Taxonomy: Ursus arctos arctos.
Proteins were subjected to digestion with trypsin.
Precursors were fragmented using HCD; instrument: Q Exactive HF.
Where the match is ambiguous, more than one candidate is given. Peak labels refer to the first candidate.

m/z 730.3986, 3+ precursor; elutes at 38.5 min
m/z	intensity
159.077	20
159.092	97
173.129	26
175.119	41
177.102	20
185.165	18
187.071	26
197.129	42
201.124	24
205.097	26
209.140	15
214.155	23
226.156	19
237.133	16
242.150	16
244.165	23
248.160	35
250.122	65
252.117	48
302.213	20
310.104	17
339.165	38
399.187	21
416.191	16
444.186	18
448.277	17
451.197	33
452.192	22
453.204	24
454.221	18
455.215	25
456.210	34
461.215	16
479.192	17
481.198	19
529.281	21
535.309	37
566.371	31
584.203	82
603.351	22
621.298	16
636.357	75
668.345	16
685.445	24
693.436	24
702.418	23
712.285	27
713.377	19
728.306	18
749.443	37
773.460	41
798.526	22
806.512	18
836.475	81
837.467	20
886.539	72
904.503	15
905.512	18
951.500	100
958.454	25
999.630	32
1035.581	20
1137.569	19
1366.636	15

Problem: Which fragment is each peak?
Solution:
248.160,y2 +TK
448.277,y4 +TV
535.309,y5 +S
636.357,y6 +T
749.443,y7 +L
836.475,y8 +S
951.500,y9 +D
1137.569,y10 +W
242.150,b2 +QL
339.165,b3-17
693.436,b6-17
806.512,b7-17
1035.581,b9-17
214.155,a2
159.092,W immonium

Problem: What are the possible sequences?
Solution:
  QLNLKLLDNWDSLTSTVTK [99%]

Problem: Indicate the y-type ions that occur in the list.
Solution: y2, y4, y5, y6, y7, y8, y9 and y10.

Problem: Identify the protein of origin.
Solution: Apolipoprotein A-I (APOA1, A0A452S0P0, Ursus americanus), residues 64 to 82; the same sequence is also encoded elsewhere (other genes: 1).

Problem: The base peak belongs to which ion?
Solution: m/z: 951.500 | Ion: y9 | Description: the last 9 residues (DSLTSTVTK), charge 1+